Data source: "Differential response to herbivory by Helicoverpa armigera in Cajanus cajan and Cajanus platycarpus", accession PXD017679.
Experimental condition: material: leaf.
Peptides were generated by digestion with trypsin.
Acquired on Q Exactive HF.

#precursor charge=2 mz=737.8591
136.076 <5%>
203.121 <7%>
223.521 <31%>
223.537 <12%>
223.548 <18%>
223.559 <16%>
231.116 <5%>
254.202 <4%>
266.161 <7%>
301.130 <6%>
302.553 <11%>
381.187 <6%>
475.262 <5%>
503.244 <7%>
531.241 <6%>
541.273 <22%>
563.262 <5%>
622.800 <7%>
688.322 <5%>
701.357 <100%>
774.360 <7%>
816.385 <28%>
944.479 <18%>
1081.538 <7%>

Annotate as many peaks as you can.
* 701.357 = y7
* 816.385 = y8
* 541.273 = y10++
* 944.479 = y9
* 203.121 = a2
* 266.161 = internal HK
* 1081.538 = y10
* 622.800 = y11++
* 503.244 = a4
* 774.360 = b6
* 381.187 = internal HKD
* 301.130 = internal YH
* 531.241 = b4
* 136.076 = imm(Y)
* 688.322 = y12++
* 231.116 = b2
* 475.262 = y5

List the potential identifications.
VMYHKDPETGAAR (almost certain, 99%)

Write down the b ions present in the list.
b2, b4 and b6.

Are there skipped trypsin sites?
1 skipped, after K5.

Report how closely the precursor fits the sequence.
The deviation from the calculated m/z of 737.8590 is +0.1 ppm.